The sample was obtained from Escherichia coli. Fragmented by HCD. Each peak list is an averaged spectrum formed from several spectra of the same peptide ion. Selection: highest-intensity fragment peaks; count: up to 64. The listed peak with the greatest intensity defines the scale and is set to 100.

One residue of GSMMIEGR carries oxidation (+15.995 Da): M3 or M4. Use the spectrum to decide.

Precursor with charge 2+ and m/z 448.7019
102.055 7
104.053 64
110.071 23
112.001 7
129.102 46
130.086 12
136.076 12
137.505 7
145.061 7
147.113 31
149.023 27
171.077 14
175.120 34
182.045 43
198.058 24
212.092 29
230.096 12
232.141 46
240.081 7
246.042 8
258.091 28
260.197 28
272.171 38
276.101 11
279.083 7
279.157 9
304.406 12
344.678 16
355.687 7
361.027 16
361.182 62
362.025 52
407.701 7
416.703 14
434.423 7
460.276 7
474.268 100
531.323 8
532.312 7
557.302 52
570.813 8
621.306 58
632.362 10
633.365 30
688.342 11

The residue carrying it is M4: GSMM[Oxidation]IEGR. The evidence from b3 at 276.101 and y5 at 621.306 fits M4 and not M3.

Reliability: near certain, 99%
Peak assignments: 102.055 -> E immonium, 104.053 -> M immonium, 145.061 -> b2, 175.120 -> y1, 232.141 -> y2, 258.091 -> b3-H2O, 276.101 -> b3, 361.182 -> y3, 416.703 -> p-CH4SO^2, 474.268 -> y4, 557.302 -> y5-CH4SO, 621.306 -> y5, 688.342 -> y6-CH4SO